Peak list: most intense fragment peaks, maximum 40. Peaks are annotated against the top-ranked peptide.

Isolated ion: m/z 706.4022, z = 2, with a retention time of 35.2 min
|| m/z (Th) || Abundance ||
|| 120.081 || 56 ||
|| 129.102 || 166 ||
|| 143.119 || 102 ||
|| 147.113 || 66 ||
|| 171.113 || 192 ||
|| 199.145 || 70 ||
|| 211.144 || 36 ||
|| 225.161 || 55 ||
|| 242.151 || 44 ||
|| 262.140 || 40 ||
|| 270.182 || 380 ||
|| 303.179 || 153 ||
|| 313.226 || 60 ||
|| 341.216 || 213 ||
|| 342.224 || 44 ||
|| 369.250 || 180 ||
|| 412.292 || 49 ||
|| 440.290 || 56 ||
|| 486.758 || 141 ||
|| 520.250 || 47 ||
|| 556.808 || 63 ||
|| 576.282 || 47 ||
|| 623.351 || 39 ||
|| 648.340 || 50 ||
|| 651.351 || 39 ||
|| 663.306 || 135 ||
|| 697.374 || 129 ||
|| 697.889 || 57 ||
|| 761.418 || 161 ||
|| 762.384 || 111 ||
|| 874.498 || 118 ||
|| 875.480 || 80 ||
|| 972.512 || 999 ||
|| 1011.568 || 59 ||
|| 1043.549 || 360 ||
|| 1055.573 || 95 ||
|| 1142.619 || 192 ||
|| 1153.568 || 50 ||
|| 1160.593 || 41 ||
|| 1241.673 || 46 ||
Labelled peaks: a2 at 143.119, b2 at 171.113, VV internal at 199.145, PL internal at 211.144, b3 at 270.182, y2 at 303.179, b4 at 369.250, a5 at 412.292, b5 at 440.290, y9++ at 486.758, y6 at 663.306, prec-NH3++ at 697.889, y9 at 972.512, y10 at 1043.549, y11 at 1142.619
Interpretation: AVVVAPLVSSADQR (high)
Theoretical neutral mass: 1410.7831 Da; Cleavages seen: 6 of 13; Order not fixed by the main ion series: A1-V2, P6-V8, S9-D12, Q13-R14

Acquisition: The enzyme used for digestion was trypsin. MS instrument: LTQ Orbitrap Elite | fragmentation: HCD.